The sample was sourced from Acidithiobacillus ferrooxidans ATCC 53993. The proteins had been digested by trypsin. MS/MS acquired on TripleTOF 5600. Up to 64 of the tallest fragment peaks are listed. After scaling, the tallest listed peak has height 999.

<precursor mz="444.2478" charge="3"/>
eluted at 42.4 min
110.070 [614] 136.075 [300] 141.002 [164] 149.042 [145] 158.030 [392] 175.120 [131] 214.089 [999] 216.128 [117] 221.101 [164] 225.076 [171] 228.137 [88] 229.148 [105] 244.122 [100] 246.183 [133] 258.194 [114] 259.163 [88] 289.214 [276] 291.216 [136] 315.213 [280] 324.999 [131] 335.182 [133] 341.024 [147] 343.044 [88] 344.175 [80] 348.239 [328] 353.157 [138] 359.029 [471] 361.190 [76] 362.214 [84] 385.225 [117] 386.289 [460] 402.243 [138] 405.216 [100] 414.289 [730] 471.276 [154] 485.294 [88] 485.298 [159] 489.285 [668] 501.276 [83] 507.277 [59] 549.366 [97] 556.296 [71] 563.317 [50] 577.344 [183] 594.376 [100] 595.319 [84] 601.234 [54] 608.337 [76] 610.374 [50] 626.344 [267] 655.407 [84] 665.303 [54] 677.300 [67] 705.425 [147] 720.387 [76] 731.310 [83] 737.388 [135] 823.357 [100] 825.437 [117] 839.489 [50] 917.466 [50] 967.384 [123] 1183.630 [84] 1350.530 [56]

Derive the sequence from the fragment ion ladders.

The precursor m/z of 444.2478 at charge 3+ translates to a neutral mass of 1329.722 Da.

y ladder (C-terminus first), start = water + proton (19.018):
y1 175.120: +156.102 = R
y(n) 402.243: +227.123 = a gap, perhaps A + R, or L/I + N, or Q + V
y(n) 489.285: +87.042 = S
y(n) 626.344: +137.059 = H
y(n) 917.466: +291.122 = a gap, perhaps Q + Y
Between the last y ion and the whole peptide (MH+): 413.26 = a stretch of undetermined residues

Reading the b ions from the N-terminus, with a proton (1.007) as the start:
b1 258.194: +257.187 = L/I with the terminal +144.10
b2 315.213: +57.019 = G
b3 414.289: +99.076 = V
b4 577.344: +163.055 = Y

Joining the ladders at b 577.344 and y 626.344: 128.05 = Q

The steps fix (itraq4)-LGVYQHS{227.123}R, where a mass stands for residues that they leave open. Mass does not tell L from I, so L stands for either.

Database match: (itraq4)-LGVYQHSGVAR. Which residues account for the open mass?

Gap 227.123 -> GVA (227.127)
Its calculated mass is 1329.728 Da, and the precursor gives 1329.722.

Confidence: 99%
Labelled peaks: 110.070 (Imm-H); 136.075 (Imm-Y); 175.120 (y1); 228.137 (internal GVA); 258.194 (b1); 315.213 (b2); 353.157 (internal QHS); 385.225 (y4-NH3); 386.289 (a3); 402.243 (y4); 414.289 (b3); 471.276 (y5-H2O); 489.285 (y5); 577.344 (b4); 608.337 (y6-H2O); 626.344 (y6); 705.425 (b5); 737.388 (y7-NH3); 825.437 (b6-NH3); 917.466 (y8)